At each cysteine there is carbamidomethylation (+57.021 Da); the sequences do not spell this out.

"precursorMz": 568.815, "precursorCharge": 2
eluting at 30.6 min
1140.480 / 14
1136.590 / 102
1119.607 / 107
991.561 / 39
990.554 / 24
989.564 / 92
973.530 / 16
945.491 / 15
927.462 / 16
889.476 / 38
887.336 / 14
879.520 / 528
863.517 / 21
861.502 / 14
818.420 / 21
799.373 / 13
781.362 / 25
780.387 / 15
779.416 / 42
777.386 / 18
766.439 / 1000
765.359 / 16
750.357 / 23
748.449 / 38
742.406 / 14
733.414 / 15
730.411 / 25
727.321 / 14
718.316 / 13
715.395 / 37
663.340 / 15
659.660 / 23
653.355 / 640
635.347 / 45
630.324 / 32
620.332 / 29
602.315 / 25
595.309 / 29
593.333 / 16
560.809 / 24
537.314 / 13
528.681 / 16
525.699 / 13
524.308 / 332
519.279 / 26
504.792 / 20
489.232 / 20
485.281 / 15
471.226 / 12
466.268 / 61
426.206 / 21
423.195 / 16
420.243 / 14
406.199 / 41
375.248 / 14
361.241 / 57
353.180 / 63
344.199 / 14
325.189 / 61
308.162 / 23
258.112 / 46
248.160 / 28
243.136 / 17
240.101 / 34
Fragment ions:
ion	m/z
b2-H2O	240.101
int(LE)	243.136
y2	248.160
b2	258.112
b3-H2O	353.180
y3	361.241
int(LEY)	406.199
b4-H2O	466.268
y4	524.308
b5-H2O	595.309
y5-H2O	635.347
y5	653.355
y6	766.439
y7-H2O	861.502
y7	879.520
b7	889.476
y8-H2O	989.564
y8-NH3	990.554
Peptide matches:
#1 EQILEYLTK	0.99
Intensity explained: 73%
Measured neutral mass: 1135.615 Da

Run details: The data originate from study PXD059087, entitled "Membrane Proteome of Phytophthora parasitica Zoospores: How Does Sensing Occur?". This one is from Phytophthora nicotianae. Sample conditions: material: zoospore flagella membrane fraction; time: zoospore stage; medium: V8 liquid medium, then 2% water agar for 7 days, zoospores released in water; extract: membrane-enriched (Mem-PER), SDS-PAGE gel band in-gel tryptic digest. The protein sample was treated with trypsin for digestion. MS instrument: timsTOF Pro.